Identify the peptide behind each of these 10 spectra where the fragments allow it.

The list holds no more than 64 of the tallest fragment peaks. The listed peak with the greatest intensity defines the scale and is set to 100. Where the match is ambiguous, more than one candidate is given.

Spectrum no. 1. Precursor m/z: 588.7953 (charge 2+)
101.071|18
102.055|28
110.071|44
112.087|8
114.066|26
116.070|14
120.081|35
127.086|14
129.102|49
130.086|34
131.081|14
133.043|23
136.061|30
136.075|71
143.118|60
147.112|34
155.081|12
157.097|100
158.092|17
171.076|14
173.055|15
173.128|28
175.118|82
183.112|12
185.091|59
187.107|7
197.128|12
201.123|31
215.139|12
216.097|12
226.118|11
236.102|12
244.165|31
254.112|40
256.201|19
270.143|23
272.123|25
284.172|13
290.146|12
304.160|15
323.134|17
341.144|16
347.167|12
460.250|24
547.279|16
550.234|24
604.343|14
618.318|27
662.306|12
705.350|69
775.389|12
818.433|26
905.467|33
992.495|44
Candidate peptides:
1. SPSSLSASLGDR 99%
Elemental formula: C47H81N15O20; Mass error: -1.9 ppm; Bond coverage: 10 of 11; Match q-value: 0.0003
Assigned peaks: y1 +R 175.118, y2 +D 290.146, y3 +G 347.167, y4 +L 460.250, y5 +S 547.279, y6 +A 618.318, y7 +S 705.350, y8 +L 818.433, y9 +S 905.467, y10 +S 992.495, b2 +SP 185.091, b3 +S 272.123, y1-NH3 158.092, b3-H2O 254.112, b4-H2O 341.144, a2 157.097, int(GD) 173.055, int(SL-CO) 173.128, int(SL-H2O) 183.112, int(SL) 201.123, R-NH3 immonium 112.087

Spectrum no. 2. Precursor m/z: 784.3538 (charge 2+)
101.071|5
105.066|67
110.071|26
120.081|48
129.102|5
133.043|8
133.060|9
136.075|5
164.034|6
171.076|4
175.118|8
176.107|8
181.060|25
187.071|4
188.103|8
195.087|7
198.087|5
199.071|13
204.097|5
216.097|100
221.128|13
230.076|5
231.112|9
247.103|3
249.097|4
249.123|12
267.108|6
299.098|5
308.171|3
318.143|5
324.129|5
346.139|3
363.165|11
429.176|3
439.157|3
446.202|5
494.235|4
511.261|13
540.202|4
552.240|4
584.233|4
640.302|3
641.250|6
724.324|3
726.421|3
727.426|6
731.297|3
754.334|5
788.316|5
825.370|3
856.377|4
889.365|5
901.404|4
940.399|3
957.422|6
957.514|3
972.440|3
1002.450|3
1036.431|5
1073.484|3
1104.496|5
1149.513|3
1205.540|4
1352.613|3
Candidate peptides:
1. SQFTFTTDEHGLAN 99%
Elemental formula: C68H98N18O25; Mass error: -1.3 ppm; Bond coverage: 9 of 13; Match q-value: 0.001
Assigned peaks: y1 +N 133.060, y2 +A 204.097, y5 +HGL 511.261, y6 +E 640.302, y8 +TD 856.377, y9 +T 957.422, y10 +F 1104.496, y11 +T 1205.540, y12 +F 1352.613, b2 +SQ 216.097, b3 +F 363.165, y2-NH3 187.071, y5-NH3 494.235, y9-NH3 940.399, b2-H2O 198.087, b2-NH3 199.071, b3-NH3 346.139, b4-H2O 446.202, a2 188.103, int(HG) 195.087, int(FT-CO) 221.128, int(FT-H2O) 231.112, int(EH-H2O) 249.097, int(FT) 249.123, int(EH) 267.108, int(HGL) 308.171, int(EHG) 324.129, int(DEHG) 439.157, Q immonium 101.071, H immonium 110.071, F immonium 120.081

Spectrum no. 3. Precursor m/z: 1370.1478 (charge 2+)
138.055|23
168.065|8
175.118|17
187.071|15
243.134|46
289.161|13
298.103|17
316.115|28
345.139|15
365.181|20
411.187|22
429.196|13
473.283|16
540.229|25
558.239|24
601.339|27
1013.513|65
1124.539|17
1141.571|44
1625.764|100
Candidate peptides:
1. EGELEVTDQLPGQSDQPWEQALNR 90%
Elemental formula: C116H179N33O44; Mass error: +1.0 ppm; Bond coverage: 11 of 23; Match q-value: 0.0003
Assigned peaks: y1 +R 175.118, y2 +N 289.161, y4 +AL 473.283, y5 +Q 601.339, y8 +PWE 1013.513, y9 +Q 1141.571, y14 1625.764, b2 +EG 187.071, b3 +E 316.115, b4 +L 429.196, b5 +E 558.239, y9-NH3 1124.539, b3-H2O 298.103, b4-H2O 411.187, b5-H2O 540.229, int(EL) 243.134, int(TDQ) 345.139

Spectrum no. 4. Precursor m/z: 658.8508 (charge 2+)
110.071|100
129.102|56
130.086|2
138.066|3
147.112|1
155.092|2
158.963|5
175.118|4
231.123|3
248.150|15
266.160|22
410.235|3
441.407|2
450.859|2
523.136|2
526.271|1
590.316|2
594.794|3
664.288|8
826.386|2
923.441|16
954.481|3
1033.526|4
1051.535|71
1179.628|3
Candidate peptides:
1. HKPKATEDQLK and a sodium ion in place of a proton (+21.982 Da), position not fixed by the fragments 90%
Source protein: Albumin (Alb, P02770); Organism: Rattus norvegicus
Assigned peaks: y1 +K 147.112, y7 826.386, y8 +K 954.481, y9 +P 1051.535, y9++ 526.271, y10 +K 1179.628, y10++ 590.316, b2 +HK 266.160, y1-H2O 129.102, y1-NH3 130.086, y9-H2O 1033.526, b2-H2O 248.150, int(PKATE[Cation:Na]D) 664.288, H immonium 110.071

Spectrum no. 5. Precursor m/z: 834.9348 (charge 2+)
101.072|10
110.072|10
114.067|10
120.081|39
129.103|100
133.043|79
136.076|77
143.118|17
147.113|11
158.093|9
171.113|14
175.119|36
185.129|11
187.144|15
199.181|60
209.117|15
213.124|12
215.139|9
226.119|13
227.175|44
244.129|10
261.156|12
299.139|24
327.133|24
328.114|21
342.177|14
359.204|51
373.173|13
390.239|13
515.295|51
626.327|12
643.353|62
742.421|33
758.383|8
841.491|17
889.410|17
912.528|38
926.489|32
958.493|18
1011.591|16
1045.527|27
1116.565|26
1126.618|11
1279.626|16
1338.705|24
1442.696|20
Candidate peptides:
1. LIYYASSLQDGVPSR 80%
2. LIYYASSLDQGVPSR 20%
The order of two neighbouring residues is in doubt.
Assigned peaks (top candidate): y1 +R 175.119, y3 +PS 359.204, y5 +GV 515.295, y7 +QD 758.383, y9 +SL 958.493, y10 +S 1045.527, y11 +A 1116.565, y12 +Y 1279.626, y13 +Y 1442.696, b2 +LI 227.175, b3 +Y 390.239, y1-NH3 158.093, y3-NH3 342.177, a2 199.181, Q immonium 101.072, Y immonium 136.076

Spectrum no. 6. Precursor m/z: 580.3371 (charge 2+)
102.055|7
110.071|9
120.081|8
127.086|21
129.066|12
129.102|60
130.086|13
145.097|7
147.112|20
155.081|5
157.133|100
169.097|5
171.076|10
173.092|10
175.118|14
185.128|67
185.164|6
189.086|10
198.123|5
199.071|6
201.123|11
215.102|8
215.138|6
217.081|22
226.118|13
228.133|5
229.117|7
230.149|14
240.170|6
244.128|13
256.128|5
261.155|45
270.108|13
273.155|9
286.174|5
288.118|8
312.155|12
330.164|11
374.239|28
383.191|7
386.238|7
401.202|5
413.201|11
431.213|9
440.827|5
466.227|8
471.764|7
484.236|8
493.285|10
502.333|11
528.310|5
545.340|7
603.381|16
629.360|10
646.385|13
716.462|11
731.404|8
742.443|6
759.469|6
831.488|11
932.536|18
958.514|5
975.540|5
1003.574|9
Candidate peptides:
1. [Carbamyl]-LATDLTKINK 55%
2. LATDLTK[Carbamyl]INK 30%
Same sequence; the site is what is uncertain.
Source protein: Albumin (Alb, A0A0G2JSH5); Organism: Rattus norvegicus
Assigned peaks (top candidate): y1 +K 147.112, y2 +N 261.155, y3 +I 374.239, y4 +K 502.333, y5 +T 603.381, y6 +L 716.462, y7 +D 831.488, y8 +T 932.536, y9 +A 1003.574, b2 +[Carbamyl]-LA 228.133, y1-NH3 130.086, y2-NH3 244.128, y9-H2O++ 493.285, a1 129.102, int(ATD-H2O) 270.108, int(ATD) 288.118, int(TDL-H2O) 312.155, int(TDL) 330.164, int(ATDL) 401.202, int(TDLT) 431.213

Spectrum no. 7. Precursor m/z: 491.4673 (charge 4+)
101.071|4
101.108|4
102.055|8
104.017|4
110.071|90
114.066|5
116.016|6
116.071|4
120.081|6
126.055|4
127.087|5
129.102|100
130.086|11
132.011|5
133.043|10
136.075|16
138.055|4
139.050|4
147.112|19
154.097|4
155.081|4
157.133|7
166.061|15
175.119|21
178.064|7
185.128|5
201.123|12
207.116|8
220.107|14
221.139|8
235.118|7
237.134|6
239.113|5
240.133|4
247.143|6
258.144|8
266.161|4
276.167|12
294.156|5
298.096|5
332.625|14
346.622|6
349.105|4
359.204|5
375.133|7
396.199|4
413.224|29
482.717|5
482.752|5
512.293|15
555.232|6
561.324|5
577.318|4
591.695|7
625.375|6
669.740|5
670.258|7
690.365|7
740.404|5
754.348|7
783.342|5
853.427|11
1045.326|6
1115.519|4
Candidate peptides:
1. VHC[Carbamidomethyl]C[Carbamidomethyl]PH[Carbamidomethyl]GASC[Carbamidomethyl]DLVHTR 45%
2. [Carbamidomethyl]-VHC[Carbamidomethyl]C[Carbamidomethyl]PHGASC[Carbamidomethyl]DLVHTR 20%
Same sequence; the site is what is uncertain.
Assigned peaks (top candidate): y1 +R 175.119, y2 +T 276.167, y3 +H 413.224, y3++ 207.116, y4 +V 512.293, y5 +L 625.375, y6 +D 740.404, y10 1115.519, b2 +VH 237.134, b11++ 669.740, y3-NH3 396.199, H immonium 110.071, C(cam) immonium 133.043

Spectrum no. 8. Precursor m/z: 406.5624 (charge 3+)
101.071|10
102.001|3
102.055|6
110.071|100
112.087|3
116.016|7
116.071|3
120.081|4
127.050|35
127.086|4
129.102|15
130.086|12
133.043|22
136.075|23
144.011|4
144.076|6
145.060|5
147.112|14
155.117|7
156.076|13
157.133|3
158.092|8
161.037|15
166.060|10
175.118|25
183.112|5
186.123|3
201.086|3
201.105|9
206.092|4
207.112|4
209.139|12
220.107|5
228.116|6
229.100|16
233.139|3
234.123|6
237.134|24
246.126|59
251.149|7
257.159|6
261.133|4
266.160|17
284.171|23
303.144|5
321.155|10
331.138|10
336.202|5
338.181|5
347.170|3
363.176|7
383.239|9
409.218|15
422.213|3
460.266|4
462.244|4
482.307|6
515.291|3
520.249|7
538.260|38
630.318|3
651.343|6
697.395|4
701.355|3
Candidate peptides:
1. NLH[Carbamidomethyl]VSQVVHK 50%
2. [Carbamidomethyl]-NLHVSQVVHK 20%
Same sequence; the site is what is uncertain.
Assigned peaks (top candidate): y1 +K 147.112, y2 +H 284.171, y3 +V 383.239, y4 +V 482.307, y6 +SQ 697.395, b3 +NLH[Carbamidomethyl] 422.213, y1-H2O 129.102, y1-NH3 130.086, y2-H2O 266.160, b7-H2O++ 409.218, int(VVH) 336.202, Q immonium 101.071, H immonium 110.071

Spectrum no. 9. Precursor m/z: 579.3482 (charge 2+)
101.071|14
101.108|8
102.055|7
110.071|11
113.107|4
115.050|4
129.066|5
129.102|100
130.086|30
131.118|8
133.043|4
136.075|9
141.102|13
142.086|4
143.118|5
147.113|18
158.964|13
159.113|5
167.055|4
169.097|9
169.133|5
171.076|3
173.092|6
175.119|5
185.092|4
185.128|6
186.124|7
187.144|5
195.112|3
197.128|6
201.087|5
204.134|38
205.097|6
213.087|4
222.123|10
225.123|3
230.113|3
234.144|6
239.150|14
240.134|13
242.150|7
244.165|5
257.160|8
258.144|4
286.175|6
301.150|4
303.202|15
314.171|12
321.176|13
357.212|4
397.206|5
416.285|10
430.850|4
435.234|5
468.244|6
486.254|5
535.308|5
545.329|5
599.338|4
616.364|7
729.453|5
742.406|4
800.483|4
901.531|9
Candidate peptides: unknown

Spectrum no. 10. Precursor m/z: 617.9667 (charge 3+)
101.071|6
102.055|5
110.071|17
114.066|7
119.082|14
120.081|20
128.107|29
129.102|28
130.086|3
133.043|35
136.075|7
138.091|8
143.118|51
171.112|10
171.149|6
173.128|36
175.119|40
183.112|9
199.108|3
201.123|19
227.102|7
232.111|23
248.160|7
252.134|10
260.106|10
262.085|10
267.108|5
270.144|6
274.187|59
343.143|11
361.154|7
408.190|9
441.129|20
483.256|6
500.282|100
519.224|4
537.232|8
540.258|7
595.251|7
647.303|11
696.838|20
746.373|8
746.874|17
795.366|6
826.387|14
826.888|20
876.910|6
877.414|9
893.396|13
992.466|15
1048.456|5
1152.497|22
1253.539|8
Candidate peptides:
1. VTC[Carbamidomethyl]VVVDISQNDPEVR, carrying a sodium ion in place of a proton (+21.982 Da) at an undetermined site 90%
Assigned peaks: y1 +R 175.119, y2 +V 274.187, y4 +PE 500.282, y9++ 540.258, y11++ +VD 647.303, y12++ +V 696.838, y13++ +V 746.373, y14++ +C[Carbamidomethyl] 826.387, y15++ +T 876.910, b2 +VT 201.123, b3 +C[Carbamidomethyl] 361.154, y4-NH3 483.256, b2-H2O 183.112, b3-H2O 343.143, a2 173.128, int(PE-CO) 199.108, int(PE) 227.102, int(C[Carbamidomethyl]V-CO) 232.111, int(C[Carbamidomethyl]V) 260.106, int(TC[Carbamidomethyl]) 262.085, Q immonium 101.071, E immonium 102.055, C(cam) immonium 133.043, y14++ isotope 826.888, y15++ isotope 877.414

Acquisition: In terms of species, the sample is from Rattus norvegicus. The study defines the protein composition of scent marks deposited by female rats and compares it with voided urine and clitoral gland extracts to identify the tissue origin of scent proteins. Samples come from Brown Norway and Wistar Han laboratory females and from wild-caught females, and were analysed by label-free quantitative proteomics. Scent marks, urine or clitoral gland extracts diluted in 25 mM ammonium bicarbonate, in-solution trypsin digestion; nanoLC C18 (50 cm) 3-40% acetonitrile gradient, Q Exactive or Q Exactive HF, DDA top-10 HCD, label-free quantification. Cleaved with trypsin.